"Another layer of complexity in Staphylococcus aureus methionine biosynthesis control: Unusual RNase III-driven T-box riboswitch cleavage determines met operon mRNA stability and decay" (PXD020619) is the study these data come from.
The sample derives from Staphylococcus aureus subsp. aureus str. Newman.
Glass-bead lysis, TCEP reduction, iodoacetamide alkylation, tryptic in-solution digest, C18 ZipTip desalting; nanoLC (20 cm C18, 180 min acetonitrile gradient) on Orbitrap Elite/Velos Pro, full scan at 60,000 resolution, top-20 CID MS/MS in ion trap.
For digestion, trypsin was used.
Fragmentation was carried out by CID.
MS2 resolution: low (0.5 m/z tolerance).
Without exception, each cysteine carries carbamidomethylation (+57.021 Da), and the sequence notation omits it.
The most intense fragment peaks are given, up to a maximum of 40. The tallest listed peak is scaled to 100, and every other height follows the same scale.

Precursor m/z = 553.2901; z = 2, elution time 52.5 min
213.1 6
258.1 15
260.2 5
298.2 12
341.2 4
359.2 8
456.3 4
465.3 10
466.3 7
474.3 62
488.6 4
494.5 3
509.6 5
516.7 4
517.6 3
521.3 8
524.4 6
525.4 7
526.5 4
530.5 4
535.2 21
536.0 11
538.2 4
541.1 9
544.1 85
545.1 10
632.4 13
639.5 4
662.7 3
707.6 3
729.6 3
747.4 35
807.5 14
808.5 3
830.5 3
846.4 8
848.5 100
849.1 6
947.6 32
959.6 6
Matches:
1. SAVTDSDGIIK (confidence 99%)
Chemical formula: C46H80N12O19
Calculated monoisotopic mass: 1104.5663 Da
Precursor error: -0.6 ppm
Protein match: Tryptophan--tRNA ligase (trpS, P67592)
Species: Staphylococcus aureus
Neutral mass: 1104.566 Da
Ions assigned:
- 258.1: b3
- 260.2: y2
- 341.2: b4-18
- 359.2: b4
- 456.3: b5-18
- 465.3: y9-18^2
- 474.3: b5 or y9^2
- 544.1: prec-18^2
- 632.4: y6
- 747.4: y7
- 830.5: y8-18
- 846.4: b9
- 848.5: y8
- 947.6: y9
- 959.6: b10